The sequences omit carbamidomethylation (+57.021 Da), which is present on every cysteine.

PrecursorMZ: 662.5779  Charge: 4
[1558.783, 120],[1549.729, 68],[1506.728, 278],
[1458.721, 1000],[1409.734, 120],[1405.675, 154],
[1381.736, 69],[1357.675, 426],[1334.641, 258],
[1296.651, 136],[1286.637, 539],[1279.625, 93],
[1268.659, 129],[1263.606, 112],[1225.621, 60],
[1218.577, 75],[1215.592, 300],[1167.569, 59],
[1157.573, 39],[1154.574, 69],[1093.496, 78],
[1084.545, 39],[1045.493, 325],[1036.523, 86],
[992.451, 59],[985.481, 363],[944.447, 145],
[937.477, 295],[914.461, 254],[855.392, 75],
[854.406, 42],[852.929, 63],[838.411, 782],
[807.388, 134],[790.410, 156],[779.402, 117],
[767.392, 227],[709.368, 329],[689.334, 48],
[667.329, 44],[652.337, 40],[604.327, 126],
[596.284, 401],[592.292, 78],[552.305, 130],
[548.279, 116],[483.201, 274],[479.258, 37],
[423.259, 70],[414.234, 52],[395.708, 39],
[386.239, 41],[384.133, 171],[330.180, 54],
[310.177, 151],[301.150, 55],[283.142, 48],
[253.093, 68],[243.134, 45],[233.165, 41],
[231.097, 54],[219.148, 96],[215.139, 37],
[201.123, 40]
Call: unidentified

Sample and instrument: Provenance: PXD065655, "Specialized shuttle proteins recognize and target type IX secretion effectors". The origin of the sample is Flavobacterium johnsoniae. Conditions of this sample: strain: CJ1827 (streptomycin-resistant derivative of ATCC 17061); material: cell lysate; medium: Casitone Yeast Extract (CYE); extract: anti-GFP co-immunoprecipitation after DSSO cross-linking. Enzyme: trypsin. Note that the instrument was Q Exactive Plus. These are deconvoluted peaks, so an ion of higher charge, the precursor included, can appear at its 1+ m/z.